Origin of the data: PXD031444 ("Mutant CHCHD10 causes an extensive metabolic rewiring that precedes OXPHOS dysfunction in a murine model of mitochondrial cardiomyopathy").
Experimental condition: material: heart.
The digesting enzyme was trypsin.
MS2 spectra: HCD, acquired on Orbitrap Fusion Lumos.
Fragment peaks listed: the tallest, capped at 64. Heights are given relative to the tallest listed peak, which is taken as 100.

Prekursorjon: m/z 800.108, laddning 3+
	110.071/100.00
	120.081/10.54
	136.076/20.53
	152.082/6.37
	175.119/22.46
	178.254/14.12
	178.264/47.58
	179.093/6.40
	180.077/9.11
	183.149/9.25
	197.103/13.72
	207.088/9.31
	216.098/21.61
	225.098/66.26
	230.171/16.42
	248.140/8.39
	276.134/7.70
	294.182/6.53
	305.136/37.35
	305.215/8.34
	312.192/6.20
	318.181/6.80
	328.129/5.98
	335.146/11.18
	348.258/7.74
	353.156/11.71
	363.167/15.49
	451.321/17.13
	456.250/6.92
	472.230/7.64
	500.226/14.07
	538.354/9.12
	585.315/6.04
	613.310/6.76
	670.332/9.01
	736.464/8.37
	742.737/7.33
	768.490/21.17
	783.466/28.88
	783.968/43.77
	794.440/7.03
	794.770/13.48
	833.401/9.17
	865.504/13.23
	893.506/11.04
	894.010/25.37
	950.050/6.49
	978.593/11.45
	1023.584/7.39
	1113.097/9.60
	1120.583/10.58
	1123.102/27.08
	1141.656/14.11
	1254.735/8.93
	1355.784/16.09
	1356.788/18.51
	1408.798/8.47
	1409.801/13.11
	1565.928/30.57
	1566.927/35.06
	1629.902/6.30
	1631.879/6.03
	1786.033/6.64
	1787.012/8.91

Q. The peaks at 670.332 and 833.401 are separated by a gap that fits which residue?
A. They sit 163.069 apart, and that matches tyrosine (Y) (residue mass 163.063).

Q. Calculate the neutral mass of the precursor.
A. 2397.302 Da, i.e. (m/z − 1.00728) × 3.

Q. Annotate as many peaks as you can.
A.
175.119	y1 +R
736.464	y3 +K(+304.21)E
865.504	y4 +E
978.593	y5 +L
1141.656	y6 +Y
1254.735	y7 +L
1355.784	y8 +T
1565.928	y10 +PI
783.466	y10++
893.506	y12++ +GY
950.050	y13++ +I
1023.584	y14++ +F
225.098	b2 +HS
353.156	b3 +Q
500.226	b4 +F
613.310	b5 +I
670.332	b6 +G
833.401	b7 +Y
207.088	b2-H2O
335.146	b3-H2O
197.103	a2
472.230	a4
585.315	a5
794.440	precursor-NH3+++
216.098	internal SQ
248.140	internal QF-CO
276.134	internal QF
294.182	internal PIT-H2O
312.192	internal PIT
318.181	internal FIG
363.167	internal SQF
110.071	immonium H
120.081	immonium F
136.076	immonium Y
305.215	tag ion
783.968	y10++ iso1
794.770	precursor-NH3+++ iso1
1356.788	y8 iso1
1566.927	y10 iso1

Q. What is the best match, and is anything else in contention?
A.
#1 HSQFIGYPITLYLEK(+304.21)ER | very high

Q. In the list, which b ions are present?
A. b2, b3, b4, b5, b6 and b7.

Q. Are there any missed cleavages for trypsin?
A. The count is 1, after K15.

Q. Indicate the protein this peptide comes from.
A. Heat shock protein HSP 90-beta (Hsp90ab1, P11499), residues 205 to 221.

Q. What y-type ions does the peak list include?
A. y1, y3, y4, y5, y6, y7, y8, y10, y12, y13 and y14.